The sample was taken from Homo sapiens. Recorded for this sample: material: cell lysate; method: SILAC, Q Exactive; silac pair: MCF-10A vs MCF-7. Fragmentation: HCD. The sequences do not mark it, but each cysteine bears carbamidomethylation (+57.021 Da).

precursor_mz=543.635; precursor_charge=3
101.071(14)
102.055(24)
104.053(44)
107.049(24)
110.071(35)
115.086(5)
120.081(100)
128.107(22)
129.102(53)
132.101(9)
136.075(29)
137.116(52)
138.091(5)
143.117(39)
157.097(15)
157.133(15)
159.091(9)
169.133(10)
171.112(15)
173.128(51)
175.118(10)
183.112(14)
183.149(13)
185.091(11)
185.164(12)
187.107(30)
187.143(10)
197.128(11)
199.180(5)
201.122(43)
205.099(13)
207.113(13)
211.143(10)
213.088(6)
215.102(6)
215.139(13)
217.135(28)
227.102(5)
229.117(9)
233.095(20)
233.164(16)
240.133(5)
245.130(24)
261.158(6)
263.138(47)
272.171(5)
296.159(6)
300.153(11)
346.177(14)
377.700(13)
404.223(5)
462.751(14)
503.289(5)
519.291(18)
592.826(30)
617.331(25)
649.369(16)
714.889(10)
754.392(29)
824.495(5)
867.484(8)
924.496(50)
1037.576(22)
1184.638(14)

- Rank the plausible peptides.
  {"VTMLFLGLHNVRQT": "confident, 99%"}

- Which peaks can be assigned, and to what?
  {"120.081": "immonium F", "173.128": "a2", "924.496": "y8", "104.053": "immonium M", "201.122": "b2", "143.117": "internal LG-CO", "110.071": "immonium H", "592.826": "y10++", "754.392": "y6", "217.135": "internal ML-CO", "617.331": "y5", "245.130": "internal ML", "102.055": "y1-H2O", "1037.576": "y9", "233.095": "internal TM", "519.291": "y9++", "233.164": "internal LF-CO", "649.369": "y11++", "171.112": "internal LG", "346.177": "internal TML", "183.112": "b2-H2O", "462.751": "y8++", "101.071": "immonium Q", "1184.638": "y10", "205.099": "internal TM-CO", "377.700": "y6++", "714.889": "y12++", "261.158": "internal LF", "404.223": "y3", "503.289": "y4"}